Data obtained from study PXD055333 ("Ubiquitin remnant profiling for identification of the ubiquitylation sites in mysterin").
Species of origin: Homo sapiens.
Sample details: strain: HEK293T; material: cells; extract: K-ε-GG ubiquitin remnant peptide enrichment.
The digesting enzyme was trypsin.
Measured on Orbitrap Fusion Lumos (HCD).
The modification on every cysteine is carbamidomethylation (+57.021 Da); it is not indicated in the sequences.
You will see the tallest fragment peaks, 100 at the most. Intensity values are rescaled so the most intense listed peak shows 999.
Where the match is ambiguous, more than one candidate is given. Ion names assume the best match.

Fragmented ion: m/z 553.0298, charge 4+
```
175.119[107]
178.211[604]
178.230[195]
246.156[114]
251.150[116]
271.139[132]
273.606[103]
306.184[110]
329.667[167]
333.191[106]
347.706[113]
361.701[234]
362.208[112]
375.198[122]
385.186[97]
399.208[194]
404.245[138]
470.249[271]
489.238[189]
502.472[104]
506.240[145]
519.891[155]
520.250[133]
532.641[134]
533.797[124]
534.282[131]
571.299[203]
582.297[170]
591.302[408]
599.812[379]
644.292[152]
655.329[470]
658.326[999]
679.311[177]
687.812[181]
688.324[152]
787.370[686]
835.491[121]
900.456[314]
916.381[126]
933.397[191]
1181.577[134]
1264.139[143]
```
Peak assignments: {"y6": 658.326, "y7": 787.370, "b11(2+)": 655.329, "b10(2+)": 591.302, "y8": 900.456, "y4": 470.249, "b5(2+)": 361.701, "y5": 571.299, "y3": 399.208, "y13(2+)": 687.812, "y13-NH3(2+)": 679.311, "b10-H2O(2+)": 582.297, "y6(2+)": 329.667, "y12(2+)": 644.292, "y9-NH3(2+)": 506.240, "b10": 1181.577, "b6": 835.491, "int(LH)": 251.150, "y1": 175.119, "y7-H2O(2+)": 385.186}
Match: TK[+114.0429]LHQLSGSDQLESTAHSR
Probability correct: 0.99
Modifications: a diglycine remnant of ubiquitin on K2; Calculated mass: 2208.0883 Da; Precursor error: +0.8 ppm; Bonds covered: 11 of 18; From protein: C-Jun-amino-terminal kinase-interacting protein 4 (SPAG9, O60271); Location: 177-195; Taxon: Homo sapiens; Precursor neutral mass: 2208.090 Da; Order taken from the database: T1-Q5, G8-D10, H17-S18